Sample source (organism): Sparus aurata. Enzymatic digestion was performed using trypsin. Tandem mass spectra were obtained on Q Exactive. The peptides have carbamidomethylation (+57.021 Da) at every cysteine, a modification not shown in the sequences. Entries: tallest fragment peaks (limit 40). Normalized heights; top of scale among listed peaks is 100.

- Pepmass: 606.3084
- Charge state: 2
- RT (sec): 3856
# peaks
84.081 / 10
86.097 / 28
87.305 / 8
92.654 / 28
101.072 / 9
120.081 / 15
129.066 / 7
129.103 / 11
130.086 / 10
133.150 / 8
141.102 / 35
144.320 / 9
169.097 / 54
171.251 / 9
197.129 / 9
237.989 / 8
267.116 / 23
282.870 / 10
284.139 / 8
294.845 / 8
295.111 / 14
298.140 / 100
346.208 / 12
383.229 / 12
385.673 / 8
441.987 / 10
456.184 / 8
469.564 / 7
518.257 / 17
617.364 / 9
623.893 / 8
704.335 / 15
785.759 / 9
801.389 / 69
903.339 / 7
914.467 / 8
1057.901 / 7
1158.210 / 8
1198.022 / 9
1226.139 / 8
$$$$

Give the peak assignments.
346.208 y4+, 518.257 y6+, 704.335 y7+, 801.389 y8+, 914.467 y9+, 169.097 b2+, 298.140 b3+, 129.103 y1-H2O+, 130.086 y1-NH3+, 141.102 a2+, 101.072 AG-CO internal, 129.066 AG internal, 284.139 PW internal, 456.184 PWGD internal, 84.081 imm. K-NH3, 86.097 imm. L/I

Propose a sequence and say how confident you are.
- PAEIPWGDAGAK (near certain, 99%)

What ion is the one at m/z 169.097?
The signal at m/z 169.097 is annotated b2+: the first 2 residues (PA), charge 1+.

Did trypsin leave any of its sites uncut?
None.

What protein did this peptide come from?
Glyceraldehyde-3-phosphate dehydrogenase (GAPDHS, A0A671WFH9), residues 81 to 92.

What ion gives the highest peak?
Ion: b3+. m/z: 298.140. Corresponds to the first 3 residues (PAE), charge 1+.